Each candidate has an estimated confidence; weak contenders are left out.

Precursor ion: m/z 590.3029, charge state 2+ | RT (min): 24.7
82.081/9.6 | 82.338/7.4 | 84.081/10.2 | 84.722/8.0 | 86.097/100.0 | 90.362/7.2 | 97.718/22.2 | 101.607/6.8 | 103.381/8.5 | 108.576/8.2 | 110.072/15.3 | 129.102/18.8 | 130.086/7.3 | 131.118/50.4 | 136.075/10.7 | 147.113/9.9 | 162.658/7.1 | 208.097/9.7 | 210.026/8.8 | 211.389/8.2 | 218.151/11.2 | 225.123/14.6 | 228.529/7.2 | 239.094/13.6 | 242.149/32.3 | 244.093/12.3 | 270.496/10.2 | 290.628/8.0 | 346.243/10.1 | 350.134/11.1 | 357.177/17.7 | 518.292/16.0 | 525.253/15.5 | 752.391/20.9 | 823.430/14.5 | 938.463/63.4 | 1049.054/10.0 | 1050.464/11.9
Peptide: LQDAYAGDKAK (99%)
Error: -1.6 ppm | Matched intensity: 62% | Bond coverage: 7 of 10 | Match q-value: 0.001 | Stretches of unproven order: L1-Q2, Y5-A6, G7-D8
Fragment annotation:
82.081/9.6 "?" | 82.338/7.4 "?" | 84.081/10.2 "imm K-NH3" | 84.722/8.0 "?" | 86.097/100.0 "imm L/I" | 90.362/7.2 "?" | 97.718/22.2 "?" | 101.607/6.8 "?" | 103.381/8.5 "?" | 108.576/8.2 "?" | 110.072/15.3 "?" | 129.102/18.8 "y1-H2O+" | 130.086/7.3 "y1-NH3+" | 131.118/50.4 "?" | 136.075/10.7 "imm Y" | 147.113/9.9 "y1+" | 162.658/7.1 "?" | 208.097/9.7 "?" | 210.026/8.8 "?" | 211.389/8.2 "?" | 218.151/11.2 "y2+" | 225.123/14.6 "b2-NH3+" | 228.529/7.2 "?" | 239.094/13.6 "?" | 242.149/32.3 "b2+" | 244.093/12.3 "int(QD)" | 270.496/10.2 "?" | 290.628/8.0 "?" | 346.243/10.1 "y3+" | 350.134/11.1 "int(DAY)" | 357.177/17.7 "b3+" | 518.292/16.0 "y5+" | 525.253/15.5 "y10-NH3++" | 752.391/20.9 "y7+" | 823.430/14.5 "y8+" | 938.463/63.4 "y9+" | 1049.054/10.0 "?" | 1050.464/11.9 "?"

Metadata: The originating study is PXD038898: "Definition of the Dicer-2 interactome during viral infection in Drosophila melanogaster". The sample comes from Drosophila melanogaster. The study maps in vivo protein partners of Dicer-2 in adult fruit flies by anti-GFP immunoprecipitation and mass spectrometry. Dicer-2 null flies complemented with wild-type, helicase-mutant or RNase III-mutant GFP::Dicer-2 were compared with control lines (wild-type and GFP-expressing) after mock (TRIS) or Drosophila C virus injection, in triplicate. The proteins underwent trypsin digestion. Tandem mass spectra were obtained on Q Exactive.